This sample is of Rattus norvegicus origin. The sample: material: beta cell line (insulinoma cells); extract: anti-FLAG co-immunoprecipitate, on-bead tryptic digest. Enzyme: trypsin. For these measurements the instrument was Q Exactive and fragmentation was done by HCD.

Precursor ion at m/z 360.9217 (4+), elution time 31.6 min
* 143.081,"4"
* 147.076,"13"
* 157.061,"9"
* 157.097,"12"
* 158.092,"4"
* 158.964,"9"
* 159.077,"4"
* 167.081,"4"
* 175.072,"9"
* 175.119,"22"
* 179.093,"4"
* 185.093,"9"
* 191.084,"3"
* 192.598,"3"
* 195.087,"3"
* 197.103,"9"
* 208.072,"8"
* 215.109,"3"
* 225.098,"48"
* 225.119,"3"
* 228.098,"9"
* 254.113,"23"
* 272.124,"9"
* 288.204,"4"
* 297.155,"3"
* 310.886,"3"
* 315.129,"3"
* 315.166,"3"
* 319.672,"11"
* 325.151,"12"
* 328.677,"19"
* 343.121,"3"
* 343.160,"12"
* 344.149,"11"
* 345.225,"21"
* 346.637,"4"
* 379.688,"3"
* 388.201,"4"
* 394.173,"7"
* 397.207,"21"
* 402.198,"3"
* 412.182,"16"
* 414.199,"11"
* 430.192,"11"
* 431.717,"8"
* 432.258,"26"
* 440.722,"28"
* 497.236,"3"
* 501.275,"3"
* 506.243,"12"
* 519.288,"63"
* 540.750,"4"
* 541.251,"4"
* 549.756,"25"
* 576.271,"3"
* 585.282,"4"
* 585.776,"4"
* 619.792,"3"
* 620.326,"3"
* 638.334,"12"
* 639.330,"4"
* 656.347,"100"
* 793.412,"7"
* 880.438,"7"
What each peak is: y1 +R (175.119); y2 +L (288.204); y3 +G (345.225); y4 +S (432.258); y5 +S (519.288); y6 +H (656.347); y6^2 (328.677); y7 +H (793.412); y7^2 (397.207); y8 +S (880.438); y8^2 (440.722); y9^2 +M (506.243); y10^2 +S (549.756); y11^2 +A (585.282); b2 +PS (185.093); b3 +S (272.124); b4 +A (343.160); b5 +S (430.192); y1-NH3 (158.092); y5-H2O (501.275); y6-H2O (638.334); y6-H2O^2 (319.672); y7-H2O^2 (388.201); y8-H2O^2 (431.717); y9-H2O^2 (497.236); y10-H2O^2 (540.750); y10-NH3^2 (541.251); y11-H2O^2 (576.271); y12-H2O^2 (619.792); b2-H2O (167.081); b3-H2O (254.113); b4-H2O (325.151); b5-H2O (412.182); a2 (157.097); a4 (315.166); a5 (402.198); int. SS-CO (147.076); int. SS-H2O (157.061); int. SA (159.077); int. SS (175.072); int. SH-CO (197.103); int. SH (225.098)
Assignment: PSSASMSHHSSGLR
Match probability: 99%
Mods: none
Precursor mass error: +0.1 ppm
Matched intensity: 85%
Bond coverage: 12 of 13